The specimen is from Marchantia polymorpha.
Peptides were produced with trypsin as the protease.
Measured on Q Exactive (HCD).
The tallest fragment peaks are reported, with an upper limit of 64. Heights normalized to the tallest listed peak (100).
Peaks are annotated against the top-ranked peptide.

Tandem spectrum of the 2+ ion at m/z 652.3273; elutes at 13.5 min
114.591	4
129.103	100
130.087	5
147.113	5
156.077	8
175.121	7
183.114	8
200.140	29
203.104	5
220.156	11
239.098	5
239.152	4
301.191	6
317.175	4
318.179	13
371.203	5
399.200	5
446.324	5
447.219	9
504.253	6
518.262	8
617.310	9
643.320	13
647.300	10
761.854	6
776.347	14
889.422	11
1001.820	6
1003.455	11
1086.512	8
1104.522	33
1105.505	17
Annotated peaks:
147.113	y1
318.179	y3
447.219	y4
518.262	y5
647.300	y6
776.347	y7
889.422	y8
1003.455	y9
1104.522	y10
200.140	b2
301.191	b3
129.103	y1-H2O
130.087	y1-NH3
1086.512	y10-H2O
183.114	b2-NH3
643.320	prec-H2O^2+
Sequence: AKTNLEEAEGNK
Posterior probability: 99%
Other possibilities: none
Chemical formula: C53H90N16O22; Calculated mass: 1302.6416 Da; Precursor error: -1.2 ppm; Explained intensity: 72%; Bonds covered: 9 of 11; Protein: ATP synthase epsilon chain, chloroplastic (atpE, P06285); Location: 98-109; Organism: Marchantia polymorpha; Measured neutral mass: 1302.640 Da; Order not shown by the fragments: A1-K2, G10-N11